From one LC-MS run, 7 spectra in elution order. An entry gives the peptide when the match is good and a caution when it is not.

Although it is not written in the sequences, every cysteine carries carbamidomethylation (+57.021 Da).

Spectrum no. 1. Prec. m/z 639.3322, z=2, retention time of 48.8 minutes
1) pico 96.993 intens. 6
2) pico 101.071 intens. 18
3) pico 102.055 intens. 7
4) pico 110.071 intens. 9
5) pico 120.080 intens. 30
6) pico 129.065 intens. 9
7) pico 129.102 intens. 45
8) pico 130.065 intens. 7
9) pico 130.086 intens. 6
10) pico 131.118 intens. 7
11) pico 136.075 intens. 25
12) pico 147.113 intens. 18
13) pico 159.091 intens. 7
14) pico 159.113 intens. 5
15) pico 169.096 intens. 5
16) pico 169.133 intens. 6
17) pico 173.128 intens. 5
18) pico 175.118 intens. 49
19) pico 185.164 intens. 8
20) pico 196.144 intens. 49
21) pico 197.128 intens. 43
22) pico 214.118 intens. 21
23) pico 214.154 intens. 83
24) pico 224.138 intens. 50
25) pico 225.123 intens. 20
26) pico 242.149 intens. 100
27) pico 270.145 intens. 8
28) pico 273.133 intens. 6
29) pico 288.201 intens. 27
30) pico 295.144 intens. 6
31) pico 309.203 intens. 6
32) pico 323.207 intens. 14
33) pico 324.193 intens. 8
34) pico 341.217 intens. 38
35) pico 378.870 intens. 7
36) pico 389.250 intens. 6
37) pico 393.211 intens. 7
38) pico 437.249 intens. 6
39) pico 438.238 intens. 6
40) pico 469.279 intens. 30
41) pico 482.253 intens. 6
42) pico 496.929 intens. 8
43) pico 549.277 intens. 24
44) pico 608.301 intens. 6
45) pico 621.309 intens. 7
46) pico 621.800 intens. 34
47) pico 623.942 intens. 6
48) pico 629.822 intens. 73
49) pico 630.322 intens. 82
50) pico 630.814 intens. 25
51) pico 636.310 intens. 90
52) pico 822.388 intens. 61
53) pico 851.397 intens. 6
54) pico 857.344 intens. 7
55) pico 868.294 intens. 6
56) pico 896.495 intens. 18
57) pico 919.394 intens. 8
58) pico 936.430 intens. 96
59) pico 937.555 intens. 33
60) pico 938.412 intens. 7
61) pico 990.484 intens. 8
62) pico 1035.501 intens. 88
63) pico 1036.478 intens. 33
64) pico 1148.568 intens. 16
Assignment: QLVNWSCTLR picked at isotope +1
Assignment confidence: firm
Explained peaks:
1) pico 96.993 intens. 6 [?]
2) pico 101.071 intens. 18 [a1]
3) pico 102.055 intens. 7 [?]
4) pico 110.071 intens. 9 [?]
5) pico 120.080 intens. 30 [?]
6) pico 129.065 intens. 9 [?]
7) pico 129.102 intens. 45 [?]
8) pico 130.065 intens. 7 [?]
9) pico 130.086 intens. 6 [?]
10) pico 131.118 intens. 7 [?]
11) pico 136.075 intens. 25 [?]
12) pico 147.113 intens. 18 [?]
13) pico 159.091 intens. 7 [immonium W]
14) pico 159.113 intens. 5 [?]
15) pico 169.096 intens. 5 [?]
16) pico 169.133 intens. 6 [?]
17) pico 173.128 intens. 5 [?]
18) pico 175.118 intens. 49 [y1]
19) pico 185.164 intens. 8 [?]
20) pico 196.144 intens. 49 [?]
21) pico 197.128 intens. 43 [?]
22) pico 214.118 intens. 21 [int(VN)]
23) pico 214.154 intens. 83 [a2]
24) pico 224.138 intens. 50 [b2-H2O]
25) pico 225.123 intens. 20 [b2-NH3]
26) pico 242.149 intens. 100 [b2]
27) pico 270.145 intens. 8 [?]
28) pico 273.133 intens. 6 [?]
29) pico 288.201 intens. 27 [y2]
30) pico 295.144 intens. 6 [?]
31) pico 309.203 intens. 6 [?]
32) pico 323.207 intens. 14 [b3-H2O]
33) pico 324.193 intens. 8 [b3-NH3]
34) pico 341.217 intens. 38 [b3]
35) pico 378.870 intens. 7 [?]
36) pico 389.250 intens. 6 [y3]
37) pico 393.211 intens. 7 [?]
38) pico 437.249 intens. 6 [b4-H2O]
39) pico 438.238 intens. 6 [b4-NH3]
40) pico 469.279 intens. 30 [?]
41) pico 482.253 intens. 6 [?]
42) pico 496.929 intens. 8 [?]
43) pico 549.277 intens. 24 [y4]
44) pico 608.301 intens. 6 [?]
45) pico 621.309 intens. 7 [?]
46) pico 621.800 intens. 34 [?]
47) pico 623.942 intens. 6 [?]
48) pico 629.822 intens. 73 [prec-H2O++]
49) pico 630.322 intens. 82 [prec-H2O++ iso1]
50) pico 630.814 intens. 25 [?]
51) pico 636.310 intens. 90 [y5]
52) pico 822.388 intens. 61 [y6]
53) pico 851.397 intens. 6 [?]
54) pico 857.344 intens. 7 [?]
55) pico 868.294 intens. 6 [?]
56) pico 896.495 intens. 18 [?]
57) pico 919.394 intens. 8 [y7-NH3]
58) pico 936.430 intens. 96 [y7]
59) pico 937.555 intens. 33 [?]
60) pico 938.412 intens. 7 [?]
61) pico 990.484 intens. 8 [?]
62) pico 1035.501 intens. 88 [y8]
63) pico 1036.478 intens. 33 [?]
64) pico 1148.568 intens. 16 [?]

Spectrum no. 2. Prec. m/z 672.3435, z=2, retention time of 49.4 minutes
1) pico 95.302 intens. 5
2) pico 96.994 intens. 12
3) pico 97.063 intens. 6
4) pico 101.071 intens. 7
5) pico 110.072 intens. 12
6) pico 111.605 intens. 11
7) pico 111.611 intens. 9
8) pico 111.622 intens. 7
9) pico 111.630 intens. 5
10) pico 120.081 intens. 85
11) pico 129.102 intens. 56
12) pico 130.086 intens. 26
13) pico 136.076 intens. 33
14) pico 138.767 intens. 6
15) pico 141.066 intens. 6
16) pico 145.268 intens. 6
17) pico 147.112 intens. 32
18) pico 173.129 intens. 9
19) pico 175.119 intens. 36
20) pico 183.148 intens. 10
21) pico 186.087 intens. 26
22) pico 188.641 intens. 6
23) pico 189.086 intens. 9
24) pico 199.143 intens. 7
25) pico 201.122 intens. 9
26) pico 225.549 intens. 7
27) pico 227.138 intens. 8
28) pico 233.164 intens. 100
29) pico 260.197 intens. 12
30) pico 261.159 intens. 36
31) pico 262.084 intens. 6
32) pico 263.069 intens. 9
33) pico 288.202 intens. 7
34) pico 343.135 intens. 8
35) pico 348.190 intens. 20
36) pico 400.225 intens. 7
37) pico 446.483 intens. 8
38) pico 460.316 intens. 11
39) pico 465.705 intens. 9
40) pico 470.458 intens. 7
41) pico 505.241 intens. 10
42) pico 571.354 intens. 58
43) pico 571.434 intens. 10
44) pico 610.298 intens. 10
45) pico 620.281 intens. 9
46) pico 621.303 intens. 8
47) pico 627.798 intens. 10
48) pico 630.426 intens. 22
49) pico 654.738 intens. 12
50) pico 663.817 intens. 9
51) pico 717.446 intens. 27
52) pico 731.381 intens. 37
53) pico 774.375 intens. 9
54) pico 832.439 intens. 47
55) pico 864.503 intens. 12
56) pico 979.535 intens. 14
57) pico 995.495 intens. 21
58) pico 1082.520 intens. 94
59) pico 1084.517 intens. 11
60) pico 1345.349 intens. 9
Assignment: LFSYTCPSVLR picked at isotope +1
Assignment confidence: firm
Explained peaks:
1) pico 95.302 intens. 5 [?]
2) pico 96.994 intens. 12 [?]
3) pico 97.063 intens. 6 [?]
4) pico 101.071 intens. 7 [?]
5) pico 110.072 intens. 12 [?]
6) pico 111.605 intens. 11 [?]
7) pico 111.611 intens. 9 [?]
8) pico 111.622 intens. 7 [?]
9) pico 111.630 intens. 5 [?]
10) pico 120.081 intens. 85 [immonium F]
11) pico 129.102 intens. 56 [?]
12) pico 130.086 intens. 26 [?]
13) pico 136.076 intens. 33 [immonium Y]
14) pico 138.767 intens. 6 [?]
15) pico 141.066 intens. 6 [?]
16) pico 145.268 intens. 6 [?]
17) pico 147.112 intens. 32 [?]
18) pico 173.129 intens. 9 [?]
19) pico 175.119 intens. 36 [y1]
20) pico 183.148 intens. 10 [?]
21) pico 186.087 intens. 26 [?]
22) pico 188.641 intens. 6 [?]
23) pico 189.086 intens. 9 [?]
24) pico 199.143 intens. 7 [?]
25) pico 201.122 intens. 9 [?]
26) pico 225.549 intens. 7 [?]
27) pico 227.138 intens. 8 [?]
28) pico 233.164 intens. 100 [a2]
29) pico 260.197 intens. 12 [?]
30) pico 261.159 intens. 36 [b2]
31) pico 262.084 intens. 6 [int(TC)]
32) pico 263.069 intens. 9 [?]
33) pico 288.202 intens. 7 [y2]
34) pico 343.135 intens. 8 [?]
35) pico 348.190 intens. 20 [b3]
36) pico 400.225 intens. 7 [?]
37) pico 446.483 intens. 8 [?]
38) pico 460.316 intens. 11 [?]
39) pico 465.705 intens. 9 [?]
40) pico 470.458 intens. 7 [?]
41) pico 505.241 intens. 10 [?]
42) pico 571.354 intens. 58 [y5]
43) pico 571.434 intens. 10 [?]
44) pico 610.298 intens. 10 [?]
45) pico 620.281 intens. 9 [?]
46) pico 621.303 intens. 8 [?]
47) pico 627.798 intens. 10 [?]
48) pico 630.426 intens. 22 [?]
49) pico 654.738 intens. 12 [?]
50) pico 663.817 intens. 9 [?]
51) pico 717.446 intens. 27 [?]
52) pico 731.381 intens. 37 [y6]
53) pico 774.375 intens. 9 [?]
54) pico 832.439 intens. 47 [y7]
55) pico 864.503 intens. 12 [?]
56) pico 979.535 intens. 14 [?]
57) pico 995.495 intens. 21 [y8]
58) pico 1082.520 intens. 94 [y9]
59) pico 1084.517 intens. 11 [?]
60) pico 1345.349 intens. 9 [?]

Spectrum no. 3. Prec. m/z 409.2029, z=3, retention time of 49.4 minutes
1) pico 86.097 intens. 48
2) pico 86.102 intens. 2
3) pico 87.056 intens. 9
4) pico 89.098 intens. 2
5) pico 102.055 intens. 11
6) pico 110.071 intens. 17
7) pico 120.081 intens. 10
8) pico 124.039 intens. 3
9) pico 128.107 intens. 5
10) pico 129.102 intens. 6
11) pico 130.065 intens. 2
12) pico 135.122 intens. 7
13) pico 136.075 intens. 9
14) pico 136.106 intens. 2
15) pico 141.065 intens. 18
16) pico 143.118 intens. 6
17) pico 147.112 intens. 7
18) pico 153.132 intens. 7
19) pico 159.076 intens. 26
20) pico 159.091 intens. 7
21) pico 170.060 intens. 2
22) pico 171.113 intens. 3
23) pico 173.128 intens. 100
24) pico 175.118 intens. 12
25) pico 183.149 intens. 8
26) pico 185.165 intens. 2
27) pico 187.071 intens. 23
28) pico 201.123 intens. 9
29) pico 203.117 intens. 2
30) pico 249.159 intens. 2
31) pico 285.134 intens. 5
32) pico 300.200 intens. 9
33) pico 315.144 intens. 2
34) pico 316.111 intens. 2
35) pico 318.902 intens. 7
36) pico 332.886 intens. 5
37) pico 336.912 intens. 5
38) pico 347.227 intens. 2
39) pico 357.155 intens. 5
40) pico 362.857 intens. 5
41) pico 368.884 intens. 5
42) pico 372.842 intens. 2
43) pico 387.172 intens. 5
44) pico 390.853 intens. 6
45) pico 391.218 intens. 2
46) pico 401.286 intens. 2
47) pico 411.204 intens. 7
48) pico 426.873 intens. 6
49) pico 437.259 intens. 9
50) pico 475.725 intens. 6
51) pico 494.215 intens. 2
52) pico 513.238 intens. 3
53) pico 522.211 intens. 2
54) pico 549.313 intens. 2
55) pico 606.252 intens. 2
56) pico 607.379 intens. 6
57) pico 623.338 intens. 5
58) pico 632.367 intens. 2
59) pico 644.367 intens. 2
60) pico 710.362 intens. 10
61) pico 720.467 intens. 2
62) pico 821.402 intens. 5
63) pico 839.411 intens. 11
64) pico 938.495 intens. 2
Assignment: SLGEESWHFK[Label:13C(6)]
Assignment confidence: firm
Explained peaks:
1) pico 86.097 intens. 48 [immonium L/I]
2) pico 86.102 intens. 2 [?]
3) pico 87.056 intens. 9 [?]
4) pico 89.098 intens. 2 [?]
5) pico 102.055 intens. 11 [immonium E]
6) pico 110.071 intens. 17 [immonium H]
7) pico 120.081 intens. 10 [immonium F]
8) pico 124.039 intens. 3 [?]
9) pico 128.107 intens. 5 [?]
10) pico 129.102 intens. 6 [?]
11) pico 130.065 intens. 2 [?]
12) pico 135.122 intens. 7 [y1-H2O]
13) pico 136.075 intens. 9 [?]
14) pico 136.106 intens. 2 [y1-NH3]
15) pico 141.065 intens. 18 [?]
16) pico 143.118 intens. 6 [int(LG-CO)]
17) pico 147.112 intens. 7 [?]
18) pico 153.132 intens. 7 [y1]
19) pico 159.076 intens. 26 [int(GE-CO)]
20) pico 159.091 intens. 7 [immonium W]
21) pico 170.060 intens. 2 [?]
22) pico 171.113 intens. 3 [int(LG)]
23) pico 173.128 intens. 100 [a2]
24) pico 175.118 intens. 12 [?]
25) pico 183.149 intens. 8 [?]
26) pico 185.165 intens. 2 [?]
27) pico 187.071 intens. 23 [int(GE)]
28) pico 201.123 intens. 9 [b2]
29) pico 203.117 intens. 2 [?]
30) pico 249.159 intens. 2 [?]
31) pico 285.134 intens. 5 [int(HF)]
32) pico 300.200 intens. 9 [y2]
33) pico 315.144 intens. 2 [?]
34) pico 316.111 intens. 2 [int(GEE)]
35) pico 318.902 intens. 7 [?]
36) pico 332.886 intens. 5 [?]
37) pico 336.912 intens. 5 [?]
38) pico 347.227 intens. 2 [?]
39) pico 357.155 intens. 5 [?]
40) pico 362.857 intens. 5 [?]
41) pico 368.884 intens. 5 [?]
42) pico 372.842 intens. 2 [?]
43) pico 387.172 intens. 5 [?]
44) pico 390.853 intens. 6 [?]
45) pico 391.218 intens. 2 [?]
46) pico 401.286 intens. 2 [?]
47) pico 411.204 intens. 7 [y6-H2O++]
48) pico 426.873 intens. 6 [?]
49) pico 437.259 intens. 9 [y3]
50) pico 475.725 intens. 6 [y7-H2O++]
51) pico 494.215 intens. 2 [?]
52) pico 513.238 intens. 3 [y8++]
53) pico 522.211 intens. 2 [?]
54) pico 549.313 intens. 2 [?]
55) pico 606.252 intens. 2 [?]
56) pico 607.379 intens. 6 [?]
57) pico 623.338 intens. 5 [y4]
58) pico 632.367 intens. 2 [?]
59) pico 644.367 intens. 2 [?]
60) pico 710.362 intens. 10 [y5]
61) pico 720.467 intens. 2 [?]
62) pico 821.402 intens. 5 [y6-H2O]
63) pico 839.411 intens. 11 [y6]
64) pico 938.495 intens. 2 [?]

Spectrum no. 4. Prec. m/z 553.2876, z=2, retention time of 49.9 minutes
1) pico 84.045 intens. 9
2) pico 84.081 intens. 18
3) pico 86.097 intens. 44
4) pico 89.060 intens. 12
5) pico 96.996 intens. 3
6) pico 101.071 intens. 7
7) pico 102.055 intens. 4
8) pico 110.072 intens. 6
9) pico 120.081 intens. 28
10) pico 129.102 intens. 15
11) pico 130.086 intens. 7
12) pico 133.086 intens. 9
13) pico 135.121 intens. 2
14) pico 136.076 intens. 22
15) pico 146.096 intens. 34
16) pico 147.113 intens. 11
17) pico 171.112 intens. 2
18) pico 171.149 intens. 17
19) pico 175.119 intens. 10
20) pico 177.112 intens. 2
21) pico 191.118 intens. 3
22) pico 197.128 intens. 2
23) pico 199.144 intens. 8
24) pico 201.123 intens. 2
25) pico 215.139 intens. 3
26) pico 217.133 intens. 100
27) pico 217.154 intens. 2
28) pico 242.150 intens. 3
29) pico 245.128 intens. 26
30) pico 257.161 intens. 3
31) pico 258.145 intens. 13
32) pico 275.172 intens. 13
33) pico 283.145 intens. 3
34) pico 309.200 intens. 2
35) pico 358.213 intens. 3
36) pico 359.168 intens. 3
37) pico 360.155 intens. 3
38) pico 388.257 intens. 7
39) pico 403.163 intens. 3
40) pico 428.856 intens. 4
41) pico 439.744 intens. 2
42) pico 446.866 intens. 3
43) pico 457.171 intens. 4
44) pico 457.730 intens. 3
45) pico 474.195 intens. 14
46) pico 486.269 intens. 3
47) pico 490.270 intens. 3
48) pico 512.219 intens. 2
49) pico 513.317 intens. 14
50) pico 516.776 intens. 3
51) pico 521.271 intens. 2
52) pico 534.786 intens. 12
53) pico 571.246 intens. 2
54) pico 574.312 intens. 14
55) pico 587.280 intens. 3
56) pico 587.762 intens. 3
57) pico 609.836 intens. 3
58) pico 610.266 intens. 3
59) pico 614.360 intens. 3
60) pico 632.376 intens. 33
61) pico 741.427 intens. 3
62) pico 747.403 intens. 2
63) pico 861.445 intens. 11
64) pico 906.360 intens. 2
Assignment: [Delta:H(2)C(2)]-AFNDPFIQK
Assignment confidence: good
Explained peaks:
1) pico 84.045 intens. 9 [immonium Q-NH3]
2) pico 84.081 intens. 18 [immonium K-NH3]
3) pico 86.097 intens. 44 [immonium L/I]
4) pico 89.060 intens. 12 [?]
5) pico 96.996 intens. 3 [?]
6) pico 101.071 intens. 7 [immonium Q]
7) pico 102.055 intens. 4 [?]
8) pico 110.072 intens. 6 [?]
9) pico 120.081 intens. 28 [immonium F]
10) pico 129.102 intens. 15 [y1-H2O]
11) pico 130.086 intens. 7 [y1-NH3]
12) pico 133.086 intens. 9 [?]
13) pico 135.121 intens. 2 [?]
14) pico 136.076 intens. 22 [?]
15) pico 146.096 intens. 34 [?]
16) pico 147.113 intens. 11 [y1]
17) pico 171.112 intens. 2 [?]
18) pico 171.149 intens. 17 [?]
19) pico 175.119 intens. 10 [?]
20) pico 177.112 intens. 2 [?]
21) pico 191.118 intens. 3 [?]
22) pico 197.128 intens. 2 [?]
23) pico 199.144 intens. 8 [?]
24) pico 201.123 intens. 2 [?]
25) pico 215.139 intens. 3 [?]
26) pico 217.133 intens. 100 [a2]
27) pico 217.154 intens. 2 [?]
28) pico 242.150 intens. 3 [int(IQ)]
29) pico 245.128 intens. 26 [b2]
30) pico 257.161 intens. 3 [y2-H2O]
31) pico 258.145 intens. 13 [y2-NH3]
32) pico 275.172 intens. 13 [y2]
33) pico 283.145 intens. 3 [?]
34) pico 309.200 intens. 2 [?]
35) pico 358.213 intens. 3 [int(PFI)]
36) pico 359.168 intens. 3 [b3]
37) pico 360.155 intens. 3 [int(DPF)]
38) pico 388.257 intens. 7 [y3]
39) pico 403.163 intens. 3 [?]
40) pico 428.856 intens. 4 [?]
41) pico 439.744 intens. 2 [?]
42) pico 446.866 intens. 3 [?]
43) pico 457.171 intens. 4 [b4-NH3]
44) pico 457.730 intens. 3 [?]
45) pico 474.195 intens. 14 [b4]
46) pico 486.269 intens. 3 [int(PFIQ)]
47) pico 490.270 intens. 3 [?]
48) pico 512.219 intens. 2 [?]
49) pico 513.317 intens. 14 [?]
50) pico 516.776 intens. 3 [?]
51) pico 521.271 intens. 2 [?]
52) pico 534.786 intens. 12 [?]
53) pico 571.246 intens. 2 [b5]
54) pico 574.312 intens. 14 [?]
55) pico 587.280 intens. 3 [?]
56) pico 587.762 intens. 3 [?]
57) pico 609.836 intens. 3 [?]
58) pico 610.266 intens. 3 [?]
59) pico 614.360 intens. 3 [?]
60) pico 632.376 intens. 33 [y5]
61) pico 741.427 intens. 3 [?]
62) pico 747.403 intens. 2 [y6]
63) pico 861.445 intens. 11 [y7]
64) pico 906.360 intens. 2 [?]

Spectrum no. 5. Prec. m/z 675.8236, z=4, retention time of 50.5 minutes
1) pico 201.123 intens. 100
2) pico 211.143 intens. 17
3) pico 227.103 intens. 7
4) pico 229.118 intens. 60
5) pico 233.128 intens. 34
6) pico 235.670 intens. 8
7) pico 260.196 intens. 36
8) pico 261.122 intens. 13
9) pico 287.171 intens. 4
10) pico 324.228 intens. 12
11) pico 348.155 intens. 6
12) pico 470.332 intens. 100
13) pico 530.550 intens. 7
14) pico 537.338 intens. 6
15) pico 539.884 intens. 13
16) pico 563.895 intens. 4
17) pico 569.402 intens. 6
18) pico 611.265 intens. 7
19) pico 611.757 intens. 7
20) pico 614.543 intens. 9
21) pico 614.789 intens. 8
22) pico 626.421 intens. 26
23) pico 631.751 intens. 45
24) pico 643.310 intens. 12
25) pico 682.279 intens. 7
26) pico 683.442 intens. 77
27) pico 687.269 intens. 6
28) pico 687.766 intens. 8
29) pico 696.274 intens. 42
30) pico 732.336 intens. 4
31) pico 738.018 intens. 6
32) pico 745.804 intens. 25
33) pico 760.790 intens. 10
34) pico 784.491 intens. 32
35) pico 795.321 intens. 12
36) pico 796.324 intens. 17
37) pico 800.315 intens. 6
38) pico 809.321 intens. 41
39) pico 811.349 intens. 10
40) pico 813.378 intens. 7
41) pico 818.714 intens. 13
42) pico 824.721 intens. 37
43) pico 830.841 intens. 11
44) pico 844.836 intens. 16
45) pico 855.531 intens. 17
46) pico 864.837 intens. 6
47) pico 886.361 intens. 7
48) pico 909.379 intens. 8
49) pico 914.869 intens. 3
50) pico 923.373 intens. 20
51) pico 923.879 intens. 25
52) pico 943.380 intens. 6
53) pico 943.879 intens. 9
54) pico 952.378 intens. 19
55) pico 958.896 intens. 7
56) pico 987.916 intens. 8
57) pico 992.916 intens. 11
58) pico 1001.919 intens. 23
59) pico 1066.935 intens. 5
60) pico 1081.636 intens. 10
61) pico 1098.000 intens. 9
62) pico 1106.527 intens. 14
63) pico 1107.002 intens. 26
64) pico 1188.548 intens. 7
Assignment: VEPYSSTAQVQFDEPEATGGVPILK and a calcium ion in place of two protons (+37.947 Da), position not fixed by the fragments
Assignment confidence: tentative
Explained peaks:
1) pico 201.123 intens. 100 [a2]
2) pico 211.143 intens. 17 [int(PI)]
3) pico 227.103 intens. 7 [int(EP)]
4) pico 229.118 intens. 60 [b2]
5) pico 233.128 intens. 34 [int(PY-CO)]
6) pico 235.670 intens. 8 [y4++]
7) pico 260.196 intens. 36 [y2]
8) pico 261.122 intens. 13 [int(PY)]
9) pico 287.171 intens. 4 [?]
10) pico 324.228 intens. 12 [int(PIL)]
11) pico 348.155 intens. 6 [int(PYS)]
12) pico 470.332 intens. 100 [y4]
13) pico 530.550 intens. 7 [?]
14) pico 537.338 intens. 6 [?]
15) pico 539.884 intens. 13 [?]
16) pico 563.895 intens. 4 [?]
17) pico 569.402 intens. 6 [y5]
18) pico 611.265 intens. 7 [?]
19) pico 611.757 intens. 7 [?]
20) pico 614.543 intens. 9 [?]
21) pico 614.789 intens. 8 [?]
22) pico 626.421 intens. 26 [y6]
23) pico 631.751 intens. 45 [?]
24) pico 643.310 intens. 12 [?]
25) pico 682.279 intens. 7 [?]
26) pico 683.442 intens. 77 [y7]
27) pico 687.269 intens. 6 [?]
28) pico 687.766 intens. 8 [?]
29) pico 696.274 intens. 42 [?]
30) pico 732.336 intens. 4 [?]
31) pico 738.018 intens. 6 [?]
32) pico 745.804 intens. 25 [?]
33) pico 760.790 intens. 10 [?]
34) pico 784.491 intens. 32 [y8]
35) pico 795.321 intens. 12 [?]
36) pico 796.324 intens. 17 [?]
37) pico 800.315 intens. 6 [?]
38) pico 809.321 intens. 41 [?]
39) pico 811.349 intens. 10 [?]
40) pico 813.378 intens. 7 [?]
41) pico 818.714 intens. 13 [?]
42) pico 824.721 intens. 37 [?]
43) pico 830.841 intens. 11 [?]
44) pico 844.836 intens. 16 [?]
45) pico 855.531 intens. 17 [y9]
46) pico 864.837 intens. 6 [?]
47) pico 886.361 intens. 7 [?]
48) pico 909.379 intens. 8 [?]
49) pico 914.869 intens. 3 [?]
50) pico 923.373 intens. 20 [?]
51) pico 923.879 intens. 25 [?]
52) pico 943.380 intens. 6 [?]
53) pico 943.879 intens. 9 [?]
54) pico 952.378 intens. 19 [?]
55) pico 958.896 intens. 7 [?]
56) pico 987.916 intens. 8 [?]
57) pico 992.916 intens. 11 [?]
58) pico 1001.919 intens. 23 [?]
59) pico 1066.935 intens. 5 [?]
60) pico 1081.636 intens. 10 [?]
61) pico 1098.000 intens. 9 [y21-NH3++]
62) pico 1106.527 intens. 14 [y21++]
63) pico 1107.002 intens. 26 [?]
64) pico 1188.548 intens. 7 [?]

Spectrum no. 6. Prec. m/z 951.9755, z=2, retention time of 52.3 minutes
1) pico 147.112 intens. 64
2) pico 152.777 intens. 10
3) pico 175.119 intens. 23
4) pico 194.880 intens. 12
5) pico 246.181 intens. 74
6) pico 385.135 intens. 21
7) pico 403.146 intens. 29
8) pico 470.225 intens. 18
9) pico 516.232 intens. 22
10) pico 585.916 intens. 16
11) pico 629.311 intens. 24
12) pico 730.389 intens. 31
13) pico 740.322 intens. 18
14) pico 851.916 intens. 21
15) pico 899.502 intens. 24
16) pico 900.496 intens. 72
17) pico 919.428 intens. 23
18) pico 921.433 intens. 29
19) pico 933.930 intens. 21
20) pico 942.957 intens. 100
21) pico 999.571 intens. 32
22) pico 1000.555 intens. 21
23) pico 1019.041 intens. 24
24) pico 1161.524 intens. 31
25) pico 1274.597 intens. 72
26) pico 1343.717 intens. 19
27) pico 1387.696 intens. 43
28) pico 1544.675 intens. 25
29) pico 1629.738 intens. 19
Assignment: EASDIILTDDNFTSIVK with a sodium ion in place of a proton (+21.982 Da) (unlocalised)
Assignment confidence: good
Explained peaks:
1) pico 147.112 intens. 64 [y1]
2) pico 152.777 intens. 10 [?]
3) pico 175.119 intens. 23 [?]
4) pico 194.880 intens. 12 [?]
5) pico 246.181 intens. 74 [y2]
6) pico 385.135 intens. 21 [b4-H2O]
7) pico 403.146 intens. 29 [b4]
8) pico 470.225 intens. 18 [?]
9) pico 516.232 intens. 22 [b5]
10) pico 585.916 intens. 16 [?]
11) pico 629.311 intens. 24 [b6]
12) pico 730.389 intens. 31 [?]
13) pico 740.322 intens. 18 [?]
14) pico 851.916 intens. 21 [y15++]
15) pico 899.502 intens. 24 [?]
16) pico 900.496 intens. 72 [?]
17) pico 919.428 intens. 23 [?]
18) pico 921.433 intens. 29 [?]
19) pico 933.930 intens. 21 [?]
20) pico 942.957 intens. 100 [prec-H2O++]
21) pico 999.571 intens. 32 [?]
22) pico 1000.555 intens. 21 [?]
23) pico 1019.041 intens. 24 [?]
24) pico 1161.524 intens. 31 [y10]
25) pico 1274.597 intens. 72 [?]
26) pico 1343.717 intens. 19 [?]
27) pico 1387.696 intens. 43 [y12]
28) pico 1544.675 intens. 25 [b14]
29) pico 1629.738 intens. 19 [?]

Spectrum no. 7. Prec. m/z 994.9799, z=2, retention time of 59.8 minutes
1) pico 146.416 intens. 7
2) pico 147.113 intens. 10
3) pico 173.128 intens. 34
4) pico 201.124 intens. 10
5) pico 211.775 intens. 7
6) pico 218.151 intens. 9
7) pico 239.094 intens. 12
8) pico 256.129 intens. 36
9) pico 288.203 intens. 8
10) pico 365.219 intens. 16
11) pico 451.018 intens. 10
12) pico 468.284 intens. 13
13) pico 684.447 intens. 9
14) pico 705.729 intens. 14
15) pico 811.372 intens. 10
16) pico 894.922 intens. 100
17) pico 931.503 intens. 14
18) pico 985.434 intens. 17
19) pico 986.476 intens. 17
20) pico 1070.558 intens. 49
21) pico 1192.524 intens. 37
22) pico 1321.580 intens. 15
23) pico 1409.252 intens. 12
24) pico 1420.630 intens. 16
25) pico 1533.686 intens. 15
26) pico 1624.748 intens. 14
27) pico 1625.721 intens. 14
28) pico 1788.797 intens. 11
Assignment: SLPASLVEPDFVMTDFAK and a sodium ion in place of a proton (+21.982 Da), position not fixed by the fragments
Assignment confidence: tentative
Explained peaks:
1) pico 146.416 intens. 7 [?]
2) pico 147.113 intens. 10 [y1]
3) pico 173.128 intens. 34 [a2]
4) pico 201.124 intens. 10 [b2]
5) pico 211.775 intens. 7 [?]
6) pico 218.151 intens. 9 [y2]
7) pico 239.094 intens. 12 [?]
8) pico 256.129 intens. 36 [int(PAS)]
9) pico 288.203 intens. 8 [?]
10) pico 365.219 intens. 16 [y3]
11) pico 451.018 intens. 10 [?]
12) pico 468.284 intens. 13 [int(PASLV)]
13) pico 684.447 intens. 9 [?]
14) pico 705.729 intens. 14 [?]
15) pico 811.372 intens. 10 [?]
16) pico 894.922 intens. 100 [y16++]
17) pico 931.503 intens. 14 [?]
18) pico 985.434 intens. 17 [?]
19) pico 986.476 intens. 17 [prec-NH3++]
20) pico 1070.558 intens. 49 [?]
21) pico 1192.524 intens. 37 [y10]
22) pico 1321.580 intens. 15 [y11]
23) pico 1409.252 intens. 12 [?]
24) pico 1420.630 intens. 16 [y12]
25) pico 1533.686 intens. 15 [?]
26) pico 1624.748 intens. 14 [b15]
27) pico 1625.721 intens. 14 [?]
28) pico 1788.797 intens. 11 [?]

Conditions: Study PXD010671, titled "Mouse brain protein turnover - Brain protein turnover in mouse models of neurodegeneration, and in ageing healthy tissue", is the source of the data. The analysed material came from Mus musculus. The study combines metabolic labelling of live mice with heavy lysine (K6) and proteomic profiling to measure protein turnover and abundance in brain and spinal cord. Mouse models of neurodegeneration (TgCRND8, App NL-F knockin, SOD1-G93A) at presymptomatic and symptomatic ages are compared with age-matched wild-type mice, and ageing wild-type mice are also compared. Sample details: medium: heavy lysine (13C6-lysine) diet. The digesting enzyme was trypsin. These are HCD spectra acquired on Q Exactive.